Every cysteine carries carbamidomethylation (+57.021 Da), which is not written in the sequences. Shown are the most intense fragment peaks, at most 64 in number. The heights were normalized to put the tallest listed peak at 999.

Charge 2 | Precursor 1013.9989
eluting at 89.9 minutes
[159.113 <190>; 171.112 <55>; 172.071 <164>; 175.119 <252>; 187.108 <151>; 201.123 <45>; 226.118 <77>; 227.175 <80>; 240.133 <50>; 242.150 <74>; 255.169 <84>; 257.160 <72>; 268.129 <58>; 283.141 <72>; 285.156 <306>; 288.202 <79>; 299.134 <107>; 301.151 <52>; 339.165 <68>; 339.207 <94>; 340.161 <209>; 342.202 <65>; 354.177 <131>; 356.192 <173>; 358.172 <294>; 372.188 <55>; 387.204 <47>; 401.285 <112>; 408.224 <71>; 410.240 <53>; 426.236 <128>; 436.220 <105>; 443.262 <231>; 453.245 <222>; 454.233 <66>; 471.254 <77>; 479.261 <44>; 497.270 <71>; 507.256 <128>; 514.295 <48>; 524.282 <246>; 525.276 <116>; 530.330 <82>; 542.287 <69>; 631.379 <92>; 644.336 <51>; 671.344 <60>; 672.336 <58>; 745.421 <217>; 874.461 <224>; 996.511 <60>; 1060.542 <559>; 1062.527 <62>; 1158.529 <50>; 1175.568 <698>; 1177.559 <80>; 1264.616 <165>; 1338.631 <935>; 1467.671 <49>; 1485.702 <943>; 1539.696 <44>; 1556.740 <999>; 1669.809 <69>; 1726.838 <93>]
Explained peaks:
175.119  y1
288.202  y2
401.285  y3
530.330  y4
631.379  y5
745.421  y6
874.461  y7
1060.542  y8
1175.568  y9
1338.631  y10
1485.702  y11
1556.740  y12
1669.809  y13
1726.838  y14
187.108  b2
301.151  b3
358.172  b4
471.254  b5
542.287  b6
283.141  b3-18
340.161  b4-18
453.245  b5-18
454.233  b5-17
524.282  b6-18
671.344  b7-18
672.336  b7-17
159.113  a2
443.262  a5
514.295  a6
171.112  GL internal
172.071  NG internal
227.175  LI internal
242.150  GLA internal
285.156  NGL internal
356.192  NGLA internal
Likeliest peptide: SVNGLAFYDWENTELIR - 99%
Precursor mass error: +1.8 ppm
Cleavages seen: 15 of 16
Protein match: Coatomer subunit beta' (Copb2, O55029)
Location: 443-459
Measured neutral mass: 2025.983 Da
Stretches of unproven order: S1-V2

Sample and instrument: The sample material stems from Mus musculus. Sample details: strain: C57BL/6; material: jejunum enterocytes. Proteins were proteolysed with trypsin. The fragmentation method was HCD.